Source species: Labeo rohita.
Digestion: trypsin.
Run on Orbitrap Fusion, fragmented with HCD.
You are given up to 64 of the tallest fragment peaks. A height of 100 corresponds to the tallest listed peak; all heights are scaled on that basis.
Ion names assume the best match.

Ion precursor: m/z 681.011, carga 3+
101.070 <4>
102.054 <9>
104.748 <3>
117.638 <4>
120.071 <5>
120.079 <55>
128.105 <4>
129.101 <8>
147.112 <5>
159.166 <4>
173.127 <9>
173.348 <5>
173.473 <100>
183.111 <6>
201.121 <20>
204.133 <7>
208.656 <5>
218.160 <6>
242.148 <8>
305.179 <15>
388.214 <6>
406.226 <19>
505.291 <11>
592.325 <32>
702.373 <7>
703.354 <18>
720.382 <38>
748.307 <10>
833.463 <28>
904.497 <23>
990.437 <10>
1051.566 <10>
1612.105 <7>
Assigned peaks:
  147.112 y1
  204.133 y2
  305.179 y3
  406.226 y4
  505.291 y5
  592.325 y6
  720.382 y7
  833.463 y8
  904.497 y9
  1051.566 y10
  201.121 b2
  748.307 b7
  990.437 b9
  129.101 y1-H2O
  388.214 y4-H2O
  702.373 y7-H2O
  703.354 y7-NH3
  183.111 b2-H2O
  173.127 a2
  242.148 internal-IQ
  101.070 Imm-Q
  102.054 Imm-E
  120.079 Imm-F
Candidate peptides:
1. VTTMDAELEFAIQSVTTGK (0.99)
PTMs: none
Calculated mass: 2040.0085 Da
Bonds covered: 12 of 18
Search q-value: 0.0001
Stretches of unproven order: V1-T2, T3-E7, L8-E9